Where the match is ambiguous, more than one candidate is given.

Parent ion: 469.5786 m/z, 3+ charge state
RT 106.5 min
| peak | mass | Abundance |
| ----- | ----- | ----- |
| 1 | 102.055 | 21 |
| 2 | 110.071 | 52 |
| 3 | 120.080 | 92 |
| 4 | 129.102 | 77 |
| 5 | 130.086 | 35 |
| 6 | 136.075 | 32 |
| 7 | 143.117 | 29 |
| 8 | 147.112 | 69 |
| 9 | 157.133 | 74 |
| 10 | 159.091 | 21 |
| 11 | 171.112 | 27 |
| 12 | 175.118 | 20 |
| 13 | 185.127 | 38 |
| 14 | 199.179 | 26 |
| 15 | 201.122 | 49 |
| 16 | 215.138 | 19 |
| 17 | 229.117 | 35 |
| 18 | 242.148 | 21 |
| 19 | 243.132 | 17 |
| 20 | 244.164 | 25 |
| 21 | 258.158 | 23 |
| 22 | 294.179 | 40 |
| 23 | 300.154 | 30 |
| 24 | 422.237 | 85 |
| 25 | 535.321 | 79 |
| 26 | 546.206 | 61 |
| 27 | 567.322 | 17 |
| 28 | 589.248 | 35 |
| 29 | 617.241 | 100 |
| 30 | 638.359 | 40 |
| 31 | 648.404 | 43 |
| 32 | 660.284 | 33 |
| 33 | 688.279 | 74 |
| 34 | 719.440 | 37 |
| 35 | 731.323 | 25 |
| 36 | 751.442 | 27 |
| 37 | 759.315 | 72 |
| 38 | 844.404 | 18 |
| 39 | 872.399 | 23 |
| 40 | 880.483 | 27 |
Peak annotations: 147.11 (y1), 294.18 (y2), 422.24 (y4), 535.32 (y5), 648.40 (y6), 719.44 (y7), 546.21 (b5), 617.24 (b6), 688.28 (b7), 759.32 (b8), 872.40 (b9), 129.10 (y1-H2O), 130.09 (y1-NH3), 589.25 (a6), 660.28 (a7), 731.32 (a8), 844.40 (a9), 143.12 (int. LG-CO), 157.13 (int. AI-CO), 171.11 (int. LG), 185.13 (int. AI), 242.15 (int. LGA), 120.08 (imm F)
Suggested sequence: RDC(cam)GGAAAILGAFK
Reliability: 0.99
Mods: carbamidomethylation on C3
Chemical formula: C60H99N19O18S
Monoisotopic mass: 1405.7136 Da
Intensity explained: 71%
Protein match: Aminopeptidase like 1 (NPEPL1, A0A671YI76)
Taxon: Sparus aurata
Measured neutral mass: 1405.714 Da
Order taken from the database: R1-G5, G11-A12

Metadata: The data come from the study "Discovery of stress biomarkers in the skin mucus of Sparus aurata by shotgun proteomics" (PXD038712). Species sampled: Sparus aurata. Recorded for this sample: material: skin mucus; treatment: hypoxia. enzyme=trypsin. Acquired on Q Exactive.